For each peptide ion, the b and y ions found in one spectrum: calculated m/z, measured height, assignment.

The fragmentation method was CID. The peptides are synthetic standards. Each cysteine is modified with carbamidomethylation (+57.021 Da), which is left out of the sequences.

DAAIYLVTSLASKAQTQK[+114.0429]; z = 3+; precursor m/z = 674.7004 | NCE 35
258.108 : 17 (b3),
261.156 : 2 (y1),
371.193 : 15 (b4),
488.265 : 3 (y8^2),
490.262 : 2 (y3),
534.256 : 4 (b5),
544.807 : 4 (y9^2),
588.323 : 6 (y10^2),
618.321 : 3 (y4),
638.846 : 9 (y11^2),
647.340 : 7 (b6),
688.381 : 10 (y12^2),
689.358 : 8 (y5),
702.890 : 2 (b14^2),
744.923 : 29 (y13^2),
746.408 : 4 (b7),
766.920 : 1 (b15^2),
817.453 : 8 (y6),
826.454 : 100 (y14^2),
847.456 : 3 (b8),
881.473 : 3 (b17^2),
882.996 : 38 (y15^2),
904.485 : 2 (y7),
918.515 : 32 (y16^2)

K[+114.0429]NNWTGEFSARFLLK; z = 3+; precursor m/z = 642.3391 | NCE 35
260.197 : 10 (y2),
338.729 : 13 (y5^2),
357.188 : 10 (b2),
373.281 : 2 (y3),
374.247 : 3 (y6^2),
379.683 : 2 (b5^2),
408.193 : 1 (b6^2),
417.763 : 6 (y7^2),
471.231 : 7 (b3),
472.715 : 3 (b7^2),
491.298 : 47 (y8^2),
520.349 : 5 (y4),
546.249 : 3 (b8^2),
555.819 : 4 (y9^2),
584.330 : 51 (y10^2),
589.765 : 3 (b9^2),
625.283 : 32 (b10^2),
634.854 : 43 (y11^2),
657.310 : 4 (b4),
676.450 : 4 (y5),
703.334 : 8 (b11^2),
727.893 : 57 (y12^2),
747.488 : 7 (y6),
758.358 : 7 (b5),
776.868 : 19 (b12^2),
784.915 : 100 (y13^2),
815.379 : 4 (b6),
833.410 : 41 (b13^2),
834.520 : 11 (y7),
841.936 : 85 (y14^2),
889.952 : 27 (b14^2),
944.422 : 9 (b7),
981.588 : 8 (y8),
1091.490 : 1 (b8),
1110.631 : 2 (y9),
1167.652 : 4 (y10),
1268.700 : 3 (y11)

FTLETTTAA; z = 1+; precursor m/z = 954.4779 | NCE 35
464.235 : 2 (y5),
491.250 : 4 (b4),
592.298 : 7 (b5),
593.278 : 4 (y6),
693.345 : 15 (b6),
706.362 : 4 (y7),
794.393 : 24 (b7),
865.430 : 100 (b8)